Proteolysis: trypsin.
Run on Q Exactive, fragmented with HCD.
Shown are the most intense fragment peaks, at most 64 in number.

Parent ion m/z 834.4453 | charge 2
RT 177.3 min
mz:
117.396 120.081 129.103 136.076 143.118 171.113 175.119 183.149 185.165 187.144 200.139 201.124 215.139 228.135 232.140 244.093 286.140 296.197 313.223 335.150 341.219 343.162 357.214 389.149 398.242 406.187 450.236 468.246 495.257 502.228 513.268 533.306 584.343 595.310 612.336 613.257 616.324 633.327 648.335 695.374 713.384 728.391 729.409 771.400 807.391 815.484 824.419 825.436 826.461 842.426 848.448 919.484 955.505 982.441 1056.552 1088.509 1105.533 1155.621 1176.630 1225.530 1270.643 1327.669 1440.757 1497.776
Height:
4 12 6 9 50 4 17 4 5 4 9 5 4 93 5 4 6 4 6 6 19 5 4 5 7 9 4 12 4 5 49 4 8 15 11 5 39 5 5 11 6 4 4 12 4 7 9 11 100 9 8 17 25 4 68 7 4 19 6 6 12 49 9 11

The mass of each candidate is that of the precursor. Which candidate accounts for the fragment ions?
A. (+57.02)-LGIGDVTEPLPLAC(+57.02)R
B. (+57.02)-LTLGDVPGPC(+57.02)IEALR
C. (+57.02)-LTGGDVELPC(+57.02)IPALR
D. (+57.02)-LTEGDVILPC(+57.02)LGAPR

A; (+57.02)-LGIGDVTEPLPLAC(+57.02)R. Compare the matched b and y ions: 21 for A, 3 for B, 7 for C and 3 for D.

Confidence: 85%
Ions assigned: a1 at 143.12; b1 at 171.11; y1 at 175.12; a2 at 200.14; int. VT at 201.12; b2 at 228.14; int. IGD at 286.14; a3 at 313.22; y2 at 335.15; b3 at 341.22; int. GIGD at 343.16; b4 at 398.24; y3 at 406.19; b5-H2O at 495.26; b5 at 513.27; a6 at 584.34; b6 at 612.34; y5 at 616.32; b7-H2O at 695.37; b7 at 713.38; y6 at 729.41; b8-H2O at 824.42; p-H2O^2+ at 825.44; y7 at 826.46; b8 at 842.43; y8 at 955.51; y9 at 1056.55; y10 at 1155.62; y11 at 1270.64; y12 at 1327.67; y13 at 1440.76; y14 at 1497.78